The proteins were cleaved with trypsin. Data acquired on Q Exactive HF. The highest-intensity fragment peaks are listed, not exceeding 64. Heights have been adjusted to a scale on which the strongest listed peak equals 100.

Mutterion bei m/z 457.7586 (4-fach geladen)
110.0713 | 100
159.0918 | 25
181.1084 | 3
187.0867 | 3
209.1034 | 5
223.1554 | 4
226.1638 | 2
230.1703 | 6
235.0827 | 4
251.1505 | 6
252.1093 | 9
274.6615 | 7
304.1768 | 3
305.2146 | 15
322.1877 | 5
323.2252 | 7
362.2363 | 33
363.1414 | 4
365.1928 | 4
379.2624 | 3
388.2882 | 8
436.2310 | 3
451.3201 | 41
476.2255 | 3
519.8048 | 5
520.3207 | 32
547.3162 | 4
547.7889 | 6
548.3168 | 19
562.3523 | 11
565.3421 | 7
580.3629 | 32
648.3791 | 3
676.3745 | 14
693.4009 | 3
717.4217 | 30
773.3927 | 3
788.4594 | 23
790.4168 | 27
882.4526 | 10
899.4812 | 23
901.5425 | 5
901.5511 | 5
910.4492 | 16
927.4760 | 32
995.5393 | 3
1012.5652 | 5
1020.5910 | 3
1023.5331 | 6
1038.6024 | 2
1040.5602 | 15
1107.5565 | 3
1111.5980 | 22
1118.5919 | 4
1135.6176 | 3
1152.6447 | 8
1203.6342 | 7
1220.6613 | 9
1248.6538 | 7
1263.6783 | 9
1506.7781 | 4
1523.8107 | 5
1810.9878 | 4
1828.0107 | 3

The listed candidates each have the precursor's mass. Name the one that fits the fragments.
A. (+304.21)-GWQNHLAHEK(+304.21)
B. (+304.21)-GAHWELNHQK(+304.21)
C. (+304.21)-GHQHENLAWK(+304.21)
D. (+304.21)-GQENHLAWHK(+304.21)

Final answer: A, (+304.21)-GWQNHLAHEK(+304.21). In terms of matched b and y ions, the counts are 17 for A, 3 for B, 3 for C and 4 for D.

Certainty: 99%
Matched peaks: [(451.3201, "y1 +K(+304.21)"), (226.1638, "y1²⁺"), (580.3629, "y2 +E"), (717.4217, "y3 +H"), (788.4594, "y4 +A"), (901.5425, "y5 +L"), (1038.6024, "y6 +H"), (519.8048, "y6²⁺"), (1152.6447, "y7 +N"), (362.2363, "b1 +(+304.21)-G"), (548.3168, "b2 +W"), (676.3745, "b3 +Q"), (790.4168, "b4 +N"), (927.4760, "b5 +H"), (1040.5602, "b6 +L"), (1111.5980, "b7 +A"), (1248.6538, "b8 +H"), (562.3523, "y2-H2O"), (1020.5910, "y6-H2O"), (1135.6176, "y7-NH3"), (1263.6783, "y8-NH3"), (773.3927, "b4-NH3"), (910.4492, "b5-NH3"), (1023.5331, "b6-NH3"), (547.7889, "b7-NH3²⁺"), (520.3207, "a2"), (648.3791, "a3"), (899.4812, "a5"), (1012.5652, "a6"), (1220.6613, "a8"), (1828.0107, "parent"), (181.1084, "int(AH-CO)"), (209.1034, "int(AH)"), (223.1554, "int(HL-CO)"), (251.1505, "int(HL)"), (252.1093, "int(NH)"), (322.1877, "int(HLA)"), (365.1928, "int(NHL)"), (436.2310, "int(NHLA)"), (110.0713, "Imm-H"), (159.0918, "Imm-W"), (305.2146, "whole tag")]